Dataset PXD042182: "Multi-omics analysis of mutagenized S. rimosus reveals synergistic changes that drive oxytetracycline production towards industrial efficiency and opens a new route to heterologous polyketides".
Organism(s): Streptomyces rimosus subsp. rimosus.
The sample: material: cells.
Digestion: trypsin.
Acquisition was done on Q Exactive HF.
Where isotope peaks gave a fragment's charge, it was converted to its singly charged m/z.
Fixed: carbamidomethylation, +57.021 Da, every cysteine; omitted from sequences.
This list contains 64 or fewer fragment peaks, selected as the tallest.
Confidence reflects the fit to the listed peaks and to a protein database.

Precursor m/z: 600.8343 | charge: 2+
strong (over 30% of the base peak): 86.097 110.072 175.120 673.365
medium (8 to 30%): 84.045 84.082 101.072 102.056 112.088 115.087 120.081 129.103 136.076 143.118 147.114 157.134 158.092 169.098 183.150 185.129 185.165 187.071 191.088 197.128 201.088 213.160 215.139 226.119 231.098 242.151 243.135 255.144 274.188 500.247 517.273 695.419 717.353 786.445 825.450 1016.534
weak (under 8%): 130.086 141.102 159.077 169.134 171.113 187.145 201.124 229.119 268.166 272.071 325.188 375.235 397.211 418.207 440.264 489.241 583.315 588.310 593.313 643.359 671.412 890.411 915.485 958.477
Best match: ALTELGVVAGDR - very high
Chemical formula: C51H89N15O18
Calculated mass: 1199.6510 Da
Error: +2.5 ppm
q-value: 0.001
Protein's organism: Streptomyces rimosus
Neutral mass: 1199.654 Da
Cleavage: one end was not made by the enzyme
Stretches of unproven order: A1-L2, G6-V7, A9-D11
Fragment annotation:
* 86.097 = imm. L/I
* 175.120 = y1
* 673.365 = y7
* 786.445 = y8
* 157.134 = a2
* 517.273 = y5
* 1016.534 = y10
* 185.129 = b2
* 84.045 = imm. E-18
* 231.098 = internal-TE
* 112.088 = imm. R-17
* 102.056 = imm. E
* 215.139 = internal-LT
* 143.118 = internal-LG-28
* 243.135 = internal-EL
* 500.247 = y5-17
* 158.092 = y1-17
* 197.128 = internal-LT-18
* 171.113 = internal-LG
* 418.207 = y4
* 915.485 = y9
* 397.211 = b4-18
* 187.145 = internal-LT-28
* 268.166 = b3-18